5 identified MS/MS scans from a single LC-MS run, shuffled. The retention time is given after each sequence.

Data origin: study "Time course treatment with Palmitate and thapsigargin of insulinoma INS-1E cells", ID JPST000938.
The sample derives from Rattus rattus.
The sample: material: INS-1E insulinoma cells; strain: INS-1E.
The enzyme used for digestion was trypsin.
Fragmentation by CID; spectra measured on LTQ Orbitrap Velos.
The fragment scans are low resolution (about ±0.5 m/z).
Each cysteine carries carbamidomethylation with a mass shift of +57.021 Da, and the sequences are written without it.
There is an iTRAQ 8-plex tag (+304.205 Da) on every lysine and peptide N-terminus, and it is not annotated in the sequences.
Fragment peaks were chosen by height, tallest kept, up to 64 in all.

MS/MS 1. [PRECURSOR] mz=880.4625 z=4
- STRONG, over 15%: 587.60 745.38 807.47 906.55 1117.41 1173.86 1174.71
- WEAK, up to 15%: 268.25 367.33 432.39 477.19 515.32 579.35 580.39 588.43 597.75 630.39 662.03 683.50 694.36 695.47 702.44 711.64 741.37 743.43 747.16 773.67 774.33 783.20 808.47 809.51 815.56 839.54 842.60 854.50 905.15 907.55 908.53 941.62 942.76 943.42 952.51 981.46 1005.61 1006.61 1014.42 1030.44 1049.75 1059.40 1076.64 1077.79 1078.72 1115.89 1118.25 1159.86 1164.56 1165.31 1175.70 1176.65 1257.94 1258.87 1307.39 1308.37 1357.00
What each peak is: [(579.35, "y5"), (694.36, "y6"), (807.47, "y7"), (906.55, "y8"), (1005.61, "y9"), (1076.64, "y10"), (587.60, "y11++"), (1049.75, "y20++"), (702.44, "b3"), (839.54, "b4"), (662.03, "b8++"), (711.64, "b9++"), (747.16, "b10++"), (1117.41, "b17++"), (745.38, "b17+++"), (1173.86, "b18++"), (783.20, "b18+++"), (1307.39, "b21++"), (580.39, "y5 isotope"), (695.47, "y6 isotope"), (808.47, "y7 isotope"), (907.55, "y8 isotope"), (1006.61, "y9 isotope")]
Best hit: AYYHLLEQVAPRGDEEGIPAVVIDM[Oxidation]SGLR
Chance of being right: 99%
Elution time: 58.9 minutes

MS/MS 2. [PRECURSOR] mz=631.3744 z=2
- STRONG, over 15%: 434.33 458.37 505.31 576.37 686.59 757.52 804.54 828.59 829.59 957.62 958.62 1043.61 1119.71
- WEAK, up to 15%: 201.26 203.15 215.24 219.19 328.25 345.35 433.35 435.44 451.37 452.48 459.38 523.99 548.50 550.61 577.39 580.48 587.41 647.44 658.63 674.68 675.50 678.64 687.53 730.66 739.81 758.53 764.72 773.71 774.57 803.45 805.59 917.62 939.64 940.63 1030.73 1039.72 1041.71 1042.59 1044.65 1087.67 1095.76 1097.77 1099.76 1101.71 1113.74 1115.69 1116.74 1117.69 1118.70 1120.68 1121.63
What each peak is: [(345.35, "y3"), (458.37, "y4"), (587.41, "y5"), (686.59, "y6"), (757.52, "y7"), (828.59, "y8"), (434.33, "b1"), (505.31, "b2"), (576.37, "b3"), (675.50, "b4"), (804.54, "b5"), (917.62, "b6"), (1030.73, "b7"), (1087.67, "b8"), (215.24, "y2-NH3"), (328.25, "y3-NH3"), (548.50, "a3"), (647.44, "a4"), (435.44, "b1 isotope"), (459.38, "y4 isotope"), (577.39, "b3 isotope"), (687.53, "y6 isotope"), (758.53, "y7 isotope"), (805.59, "b5 isotope"), (829.59, "y8 isotope")]
Best hit: EAAVELLGR
Chance of being right: 99%
Elution time: 47.0 minutes

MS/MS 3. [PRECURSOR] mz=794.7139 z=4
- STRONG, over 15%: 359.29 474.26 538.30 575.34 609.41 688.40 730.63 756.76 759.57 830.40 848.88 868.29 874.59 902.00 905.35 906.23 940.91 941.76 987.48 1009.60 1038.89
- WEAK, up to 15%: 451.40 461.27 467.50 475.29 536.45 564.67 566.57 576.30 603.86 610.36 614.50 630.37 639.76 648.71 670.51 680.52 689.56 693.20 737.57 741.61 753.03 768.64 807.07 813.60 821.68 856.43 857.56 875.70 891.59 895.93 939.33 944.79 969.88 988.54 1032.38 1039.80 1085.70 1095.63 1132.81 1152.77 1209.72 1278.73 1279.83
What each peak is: [(359.29, "y3"), (474.26, "y4"), (575.34, "y5"), (688.40, "y6"), (759.57, "y7"), (987.48, "y9"), (756.76, "b11++"), (848.88, "b13++"), (905.35, "b14++"), (940.91, "b15++"), (1038.89, "b17++"), (1209.72, "b20++"), (670.51, "y6-H2O"), (856.43, "y8-H2O"), (874.59, "y8 or a6"), (475.29, "y4 isotope"), (576.30, "y5 isotope"), (689.56, "y6 isotope"), (988.54, "y9 isotope")]
Best hit: QIGSVIRNPEILAIAPVLLDALTDPSR
Chance of being right: 99%
Elution time: 73.2 minutes

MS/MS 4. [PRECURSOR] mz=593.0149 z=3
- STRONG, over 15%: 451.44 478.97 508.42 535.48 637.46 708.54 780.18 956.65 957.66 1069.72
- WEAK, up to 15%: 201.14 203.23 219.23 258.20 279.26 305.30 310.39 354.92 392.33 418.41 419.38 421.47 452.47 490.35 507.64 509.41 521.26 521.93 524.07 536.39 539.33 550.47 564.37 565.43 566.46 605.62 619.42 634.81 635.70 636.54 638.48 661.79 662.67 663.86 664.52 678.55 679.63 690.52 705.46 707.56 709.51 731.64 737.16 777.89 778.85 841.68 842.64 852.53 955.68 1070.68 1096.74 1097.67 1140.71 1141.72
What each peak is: [(451.44, "y1"), (508.42, "y2"), (637.46, "y3"), (708.54, "y4"), (354.92, "y4++"), (550.47, "y7++"), (418.41, "b1"), (565.43, "b2"), (678.55, "b3"), (841.68, "b4"), (956.65, "b5"), (478.97, "b5++"), (1069.72, "b6"), (535.48, "b6++"), (1140.71, "b7"), (635.70, "b8++"), (619.42, "y3-H2O"), (690.52, "y4-H2O"), (419.38, "b1 isotope"), (452.47, "y1 isotope"), (509.41, "y2 isotope"), (566.46, "b2 isotope"), (638.48, "y3 isotope"), (679.63, "b3 isotope"), (709.51, "y4 isotope"), (842.64, "b4 isotope"), (957.66, "b5 isotope"), (1070.68, "b6 isotope"), (1141.72, "b7 isotope")]
Best hit: LFLYDIAEGK
Chance of being right: 99%
Elution time: 58.4 minutes

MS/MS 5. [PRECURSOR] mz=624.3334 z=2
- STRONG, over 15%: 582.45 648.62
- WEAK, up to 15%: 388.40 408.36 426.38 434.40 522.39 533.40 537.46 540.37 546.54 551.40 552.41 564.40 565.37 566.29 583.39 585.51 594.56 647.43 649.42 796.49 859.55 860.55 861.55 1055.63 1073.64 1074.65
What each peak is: [(388.40, "y3"), (434.40, "b1"), (533.40, "b2"), (648.62, "b3"), (860.55, "b5"), (1073.64, "b7"), (582.45, "y5-H2O"), (1055.63, "b7-H2O"), (649.42, "b3 isotope"), (861.55, "b5 isotope"), (1074.65, "b7 isotope")]
Best hit: EVDPDGRR
Chance of being right: 95%
Elution time: 11.0 minutes